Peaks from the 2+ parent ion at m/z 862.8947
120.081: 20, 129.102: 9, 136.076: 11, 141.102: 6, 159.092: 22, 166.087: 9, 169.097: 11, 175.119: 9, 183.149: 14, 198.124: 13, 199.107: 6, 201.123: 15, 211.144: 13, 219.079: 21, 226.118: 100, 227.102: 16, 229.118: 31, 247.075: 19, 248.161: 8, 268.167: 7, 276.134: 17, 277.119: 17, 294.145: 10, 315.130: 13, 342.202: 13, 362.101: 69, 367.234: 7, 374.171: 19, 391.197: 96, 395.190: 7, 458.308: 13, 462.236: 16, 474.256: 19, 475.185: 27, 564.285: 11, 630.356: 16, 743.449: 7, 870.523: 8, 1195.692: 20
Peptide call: DMDLIDVNEAFAPQF 99%
Formula: C77H113N17O26S; Calculated monoisotopic mass: 1723.7763 Da; Error: -0.9 ppm; Species: Mus musculus; Observed mass: 1723.775 Da; Termini: one end was not made by the enzyme
What each peak is: immonium F = 120.081 | int. AP-28 = 141.102 | y1 = 166.087 | int. AP = 169.097 | int. PQ-28 = 198.124 | int. DL-28 = 201.123 | a2 = 219.079 | int. PQ = 226.118 | int. DL = 229.118 | b2 = 247.075 | y2-18 = 276.134 | y2-17 = 277.119 | y2 = 294.145 | int. NEA = 315.130 | int. DLI = 342.202 | b3 = 362.101 | y3-17 = 374.171 | y3 = 391.197 | y4 = 462.236 | b4 = 475.185

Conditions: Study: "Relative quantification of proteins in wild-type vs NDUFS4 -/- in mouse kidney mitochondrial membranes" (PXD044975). The sample derives from Mus musculus. Experimental condition: material: kidney mitochondrial membranes; genotype: Ndufs4 knockout (-/-); health: Leigh syndrome model; time: age 4-5 weeks. Digest: trypsin. Fragmentation by HCD; spectra measured on Q Exactive HF.